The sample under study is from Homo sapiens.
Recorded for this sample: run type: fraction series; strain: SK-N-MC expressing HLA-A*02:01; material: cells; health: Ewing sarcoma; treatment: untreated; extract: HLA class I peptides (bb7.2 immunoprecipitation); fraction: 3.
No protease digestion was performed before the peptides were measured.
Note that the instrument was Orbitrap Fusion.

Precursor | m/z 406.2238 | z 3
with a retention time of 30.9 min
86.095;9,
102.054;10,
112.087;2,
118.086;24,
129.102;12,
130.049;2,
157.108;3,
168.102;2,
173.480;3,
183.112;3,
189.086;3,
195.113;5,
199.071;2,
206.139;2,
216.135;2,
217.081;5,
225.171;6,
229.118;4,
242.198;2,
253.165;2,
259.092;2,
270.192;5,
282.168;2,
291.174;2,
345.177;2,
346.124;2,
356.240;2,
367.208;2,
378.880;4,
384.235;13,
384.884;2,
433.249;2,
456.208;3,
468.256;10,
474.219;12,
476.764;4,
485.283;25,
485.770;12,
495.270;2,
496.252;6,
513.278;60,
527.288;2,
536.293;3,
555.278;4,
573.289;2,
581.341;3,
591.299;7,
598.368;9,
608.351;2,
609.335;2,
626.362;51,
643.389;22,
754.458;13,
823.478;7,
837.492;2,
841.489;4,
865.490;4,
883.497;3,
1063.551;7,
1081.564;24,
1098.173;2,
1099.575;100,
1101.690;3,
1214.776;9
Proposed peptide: RINEIKSEEV - confident
Calculated monoisotopic mass: 1215.6459 Da
Error: +3.0 ppm
Explained intensity: 78%
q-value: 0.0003
From protein: ATP-dependent RNA helicase A (DHX9, Q08211)
Species: Homo sapiens
Precursor neutral mass: 1215.650 Da
Identified fragments:
  86.095 imm. L/I
  102.054 imm. E
  112.087 imm. R-NH3
  118.086 y1
  189.086 internal SE-CO
  199.071 internal SE-H2O
  216.135 internal KS
  217.081 internal SE
  229.118 y2-H2O
  242.198 a2
  253.165 b2-NH3
  259.092 internal EE
  270.192 b2
  345.177 internal KSE
  346.124 internal SEE
  356.240 a3
  367.208 b3-NH3
  384.235 b3
  474.219 internal KSEE
  476.764 b8-H2O++
  485.283 a4
  485.770 b8++
  495.270 b4-H2O
  496.252 b4-NH3
  513.278 b4
  573.289 y5-H2O
  591.299 y5
  598.368 a5
  608.351 b5-H2O
  609.335 b5-NH3
  626.362 b5
  754.458 b6
  823.478 b7-H2O
  841.489 b7
  1081.564 b9-H2O
  1099.575 b9